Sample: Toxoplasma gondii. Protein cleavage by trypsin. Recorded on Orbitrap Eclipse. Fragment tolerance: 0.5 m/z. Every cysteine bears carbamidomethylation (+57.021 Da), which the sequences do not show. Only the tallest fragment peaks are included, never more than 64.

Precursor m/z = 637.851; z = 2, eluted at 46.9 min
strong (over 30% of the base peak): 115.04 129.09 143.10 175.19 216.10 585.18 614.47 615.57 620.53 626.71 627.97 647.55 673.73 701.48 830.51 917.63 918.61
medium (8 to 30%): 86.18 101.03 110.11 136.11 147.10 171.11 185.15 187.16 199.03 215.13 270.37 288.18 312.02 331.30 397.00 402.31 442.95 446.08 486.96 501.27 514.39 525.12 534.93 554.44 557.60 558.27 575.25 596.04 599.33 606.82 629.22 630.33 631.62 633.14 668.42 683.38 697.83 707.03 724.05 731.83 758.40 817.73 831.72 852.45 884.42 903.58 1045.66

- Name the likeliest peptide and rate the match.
  AASQSESLVAALK
Conf.: 0.99

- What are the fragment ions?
  86.18 is imm(L/I); 115.04 is a2; 129.09 is y1-H2O; 143.10 is b2; 147.10 is y1; 331.30 is y3; 402.31 is y4; 501.27 is y5; 614.47 is y6; 701.48 is y7; 830.51 is y8; 917.63 is y9; 918.61 is y9+i; 1045.66 is y10